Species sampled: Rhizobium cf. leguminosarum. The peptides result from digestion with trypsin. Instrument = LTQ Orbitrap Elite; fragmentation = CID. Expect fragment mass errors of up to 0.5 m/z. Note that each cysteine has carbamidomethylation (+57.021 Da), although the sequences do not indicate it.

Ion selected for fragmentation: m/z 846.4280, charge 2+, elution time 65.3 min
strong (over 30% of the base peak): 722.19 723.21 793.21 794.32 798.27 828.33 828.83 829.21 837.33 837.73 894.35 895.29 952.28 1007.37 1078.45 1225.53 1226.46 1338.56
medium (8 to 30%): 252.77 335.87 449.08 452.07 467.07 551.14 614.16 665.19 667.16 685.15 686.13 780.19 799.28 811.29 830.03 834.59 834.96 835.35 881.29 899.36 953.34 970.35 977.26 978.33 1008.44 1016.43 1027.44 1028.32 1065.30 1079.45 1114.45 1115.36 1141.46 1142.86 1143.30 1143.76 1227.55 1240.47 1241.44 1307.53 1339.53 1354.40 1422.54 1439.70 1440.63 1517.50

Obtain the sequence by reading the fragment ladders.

The precursor is at m/z 846.4280, its charge is 2+, and its neutral mass is 1690.841 Da.

y ions read from the C-terminal end; the starting point is water plus a proton (19.018):
y 452.07: +433.05 = an unassigned stretch
y 551.14: +99.07 = V
y 665.19: +114.05 = N
y 722.19: +57.00 = G
y 793.21: +71.02 = A
y 894.35: +101.14 = T
y 1007.37: +113.02 = L/I
y 1078.45: +71.08 = A
y 1225.53: +147.08 = F
y 1338.56: +113.03 = L/I
y 1439.70: +101.14 = T
Taking the last y ion from MH+ leaves 252.15 = a mass that would fit D + H

b series, N-terminal end first, starting from the mass of a proton (1.007):
b 467.07: +466.06 = an unassigned stretch
b 614.16: +147.09 = F
b 685.15: +70.99 = A
b 798.27: +113.12 = L/I
b 899.36: +101.09 = T
b 970.35: +70.99 = A
b 1027.44: +57.09 = G
b 1141.46: +114.02 = N
b 1240.47: +99.01 = V
b 1354.40: +113.93 = N
b 1517.50: +163.10 = Y
End of the b ladder to MH+ - H2O: 156.34 = R

These steps get as far as <gap 252.15>TLFALTAGNVNYR, leaving the gaps open. Leu and Ile weigh the same, so both are written L.

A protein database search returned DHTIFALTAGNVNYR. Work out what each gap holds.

Gap 252.15 -> DH (252.086)
The peptide's calculated mass is 1690.843 Da.

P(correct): 99%
Ions assigned: y3 452.07, y4 551.14, y5 665.19, y6 722.19, y7 793.21, y8 894.35, y9 1007.37, y10 1078.45, y11 1225.53, y12 1338.56, y13 1439.70, b4 467.07, b5 614.16, b6 685.15, b7 798.27, b8 899.36, b9 970.35, b10 1027.44, b11 1141.46, b12 1240.47, b13 1354.40, b14 1517.50, b4-H2O 449.08, b6-H2O 667.16, b8-H2O 881.29, b9-H2O 952.28, precursor-H2O++ 837.33, y6 isotope 723.21, y7 isotope 794.32, b7 isotope 799.28, y8 isotope 895.29, b9-H2O isotope 953.34, y9 isotope 1008.44, b10 isotope 1028.32, y10 isotope 1079.45, y11 isotope 1226.46, b12 isotope 1241.44, y12 isotope 1339.53, y13 isotope 1440.63